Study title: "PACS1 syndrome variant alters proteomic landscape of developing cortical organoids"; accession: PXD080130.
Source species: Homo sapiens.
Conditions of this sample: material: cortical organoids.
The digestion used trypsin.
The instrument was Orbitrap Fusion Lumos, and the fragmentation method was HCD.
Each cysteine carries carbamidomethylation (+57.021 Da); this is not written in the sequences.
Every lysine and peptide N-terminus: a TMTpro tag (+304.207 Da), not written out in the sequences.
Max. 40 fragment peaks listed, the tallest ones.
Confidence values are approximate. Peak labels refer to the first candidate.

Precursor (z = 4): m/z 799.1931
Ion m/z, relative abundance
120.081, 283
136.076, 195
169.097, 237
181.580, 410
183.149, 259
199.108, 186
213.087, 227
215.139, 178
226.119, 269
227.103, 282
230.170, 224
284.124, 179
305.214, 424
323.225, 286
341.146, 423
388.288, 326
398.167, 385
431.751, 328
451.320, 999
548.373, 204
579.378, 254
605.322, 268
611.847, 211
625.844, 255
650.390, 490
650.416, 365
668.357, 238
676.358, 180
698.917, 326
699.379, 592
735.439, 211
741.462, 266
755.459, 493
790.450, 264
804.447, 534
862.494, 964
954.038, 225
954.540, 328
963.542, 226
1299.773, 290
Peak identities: 120.081 -> F immonium, 169.097 -> internal PA, 199.108 -> internal TP, 213.087 -> internal PD, 215.139 -> internal LT, 226.119 -> internal PAG, 284.124 -> internal PDA, 305.214 -> intact tag, 341.146 -> internal PAGD, 398.167 -> internal PAGDG, 431.751 -> y5++, 451.320 -> y1, 579.378 -> y2, 625.844 -> b8++, 650.390 -> b9-H3PO4++, 650.416 -> y3, 698.917 -> b10-H3PO4++, 699.379 -> b9++, 755.459 -> b11-H3PO4++, 804.447 -> b11++, 862.494 -> y5, 954.038 -> b16-H3PO4++, 954.540 -> b16-H3PO4++ M+1, 963.542 -> y6, 1299.773 -> b9-H3PO4
Proposed sequence: ERPIS[Phospho]LGIFPLPAGDGLLTPDAQK 0.90
Mods: phosphorylation on S5; Elemental formula: C130[13C]14H236N31[15N]4O43P; Monoisotopic mass: 3192.7445 Da; Mass error: -0.4 ppm; Bonds covered: 8 of 23; Organism: Homo sapiens; Order not shown by the fragments: E1-I8, P10-L11, P12-L18, P20-D21